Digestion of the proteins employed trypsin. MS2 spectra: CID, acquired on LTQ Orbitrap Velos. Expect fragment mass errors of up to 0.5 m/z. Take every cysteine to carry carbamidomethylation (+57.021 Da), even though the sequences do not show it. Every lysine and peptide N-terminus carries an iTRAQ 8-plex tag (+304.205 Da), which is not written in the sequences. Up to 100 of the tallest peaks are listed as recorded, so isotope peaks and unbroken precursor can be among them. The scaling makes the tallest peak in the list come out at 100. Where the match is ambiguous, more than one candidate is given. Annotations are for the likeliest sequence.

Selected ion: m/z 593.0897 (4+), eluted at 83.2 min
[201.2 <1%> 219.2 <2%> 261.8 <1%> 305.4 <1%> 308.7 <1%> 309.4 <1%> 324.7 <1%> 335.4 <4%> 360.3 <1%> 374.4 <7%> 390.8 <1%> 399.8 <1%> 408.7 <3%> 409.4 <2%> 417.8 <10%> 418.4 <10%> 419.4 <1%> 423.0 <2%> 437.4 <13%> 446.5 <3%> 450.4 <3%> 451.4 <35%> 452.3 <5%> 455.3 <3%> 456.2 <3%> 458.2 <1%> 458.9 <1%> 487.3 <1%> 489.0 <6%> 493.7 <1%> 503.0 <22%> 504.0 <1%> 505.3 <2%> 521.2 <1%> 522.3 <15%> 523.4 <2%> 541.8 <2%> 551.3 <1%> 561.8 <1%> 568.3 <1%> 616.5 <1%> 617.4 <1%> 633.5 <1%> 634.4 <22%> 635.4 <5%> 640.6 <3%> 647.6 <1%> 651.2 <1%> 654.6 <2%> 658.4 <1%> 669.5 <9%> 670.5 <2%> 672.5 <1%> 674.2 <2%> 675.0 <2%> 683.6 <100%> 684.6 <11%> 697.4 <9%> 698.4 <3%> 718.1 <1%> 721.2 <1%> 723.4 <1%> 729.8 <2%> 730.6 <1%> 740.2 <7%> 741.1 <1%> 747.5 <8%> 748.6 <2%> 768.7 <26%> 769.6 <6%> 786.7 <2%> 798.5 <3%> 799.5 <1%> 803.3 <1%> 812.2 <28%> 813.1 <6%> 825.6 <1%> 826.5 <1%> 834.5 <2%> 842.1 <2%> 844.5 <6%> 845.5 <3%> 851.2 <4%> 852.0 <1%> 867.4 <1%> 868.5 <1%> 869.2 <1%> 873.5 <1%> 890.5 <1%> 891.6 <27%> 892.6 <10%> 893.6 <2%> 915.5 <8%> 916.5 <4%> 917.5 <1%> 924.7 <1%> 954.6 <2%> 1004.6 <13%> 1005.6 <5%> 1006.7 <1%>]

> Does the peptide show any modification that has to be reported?
Nope.

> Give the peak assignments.
335.4 = y3++, 417.8 = b5++, 418.4 = b1+, 419.4 = b1+ isotope, 451.4 = y1+, 452.3 = y1+ isotope, 503.0 = b7++, 522.3 = y2+, 523.4 = y2+ isotope, 634.4 = b3+, 635.4 = b3+ isotope, 669.5 = y3+, 670.5 = y3+ isotope, 683.6 = y9++, 740.2 = y10++, 747.5 = b4+, 748.6 = b4+ isotope, 768.7 = y11++, 798.5 = y4+, 799.5 = y4+ isotope, 812.2 = y12++, 851.2 = b13++, 891.6 = b6+, 892.6 = b6+ isotope, 915.5 = b14-H2O++, 1004.6 = b7+, 1005.6 = b7+ isotope

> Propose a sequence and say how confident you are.
#1 LSEISGIPLEDIEFAK (0.99)

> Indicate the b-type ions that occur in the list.
b1, b3, b4, b5, b6, b7 and b13.

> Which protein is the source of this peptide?
Ubiquitin carboxyl-terminal hydrolase 47 (Usp47, A0A8I6A571, Rattus norvegicus), residues 1279 to 1294 (other genes whose proteins hold it: 1).

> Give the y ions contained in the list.
y1, y2, y3, y4, y9, y10, y11 and y12.